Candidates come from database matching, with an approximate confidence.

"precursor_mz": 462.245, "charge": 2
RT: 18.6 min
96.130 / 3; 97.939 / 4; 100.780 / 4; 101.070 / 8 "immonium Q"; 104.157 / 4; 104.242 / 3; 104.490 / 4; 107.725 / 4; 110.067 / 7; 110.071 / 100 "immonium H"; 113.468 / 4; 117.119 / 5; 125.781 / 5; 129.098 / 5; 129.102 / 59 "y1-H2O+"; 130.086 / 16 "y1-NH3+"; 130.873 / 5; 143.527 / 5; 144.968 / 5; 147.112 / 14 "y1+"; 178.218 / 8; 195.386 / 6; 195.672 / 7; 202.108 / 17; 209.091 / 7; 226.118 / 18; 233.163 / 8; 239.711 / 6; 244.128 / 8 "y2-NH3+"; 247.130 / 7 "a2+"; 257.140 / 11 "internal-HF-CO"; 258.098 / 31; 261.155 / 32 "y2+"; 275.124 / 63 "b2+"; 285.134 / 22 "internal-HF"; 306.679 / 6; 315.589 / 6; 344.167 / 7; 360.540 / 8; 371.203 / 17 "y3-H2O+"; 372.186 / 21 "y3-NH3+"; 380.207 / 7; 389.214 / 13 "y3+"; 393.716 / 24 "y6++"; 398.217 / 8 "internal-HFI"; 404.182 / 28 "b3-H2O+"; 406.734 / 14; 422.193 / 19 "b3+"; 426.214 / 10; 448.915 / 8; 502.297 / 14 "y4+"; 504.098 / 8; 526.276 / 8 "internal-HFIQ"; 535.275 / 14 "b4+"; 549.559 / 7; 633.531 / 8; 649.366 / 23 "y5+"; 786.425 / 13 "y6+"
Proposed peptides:
* HHFIQNK [near certain, 99%]
Mods: none
Molecular formula: C42H62N14O10
Intensity explained: 67%
Backbone bonds with an ion: 6 of 6
Neutral mass: 922.475 Da
Residues the ladder does not order: none

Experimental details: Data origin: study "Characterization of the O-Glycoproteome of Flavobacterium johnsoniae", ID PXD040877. Organism: Flavobacterium johnsoniae UW101. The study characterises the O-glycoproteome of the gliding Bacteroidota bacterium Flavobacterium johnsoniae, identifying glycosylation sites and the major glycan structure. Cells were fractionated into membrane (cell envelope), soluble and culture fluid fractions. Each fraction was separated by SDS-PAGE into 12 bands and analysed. Recorded for this sample: strain: UW101; extract: SDS-PAGE gel bands, trypsin digest. Proteins were digested with trypsin. MS instrument: Orbitrap Fusion Lumos.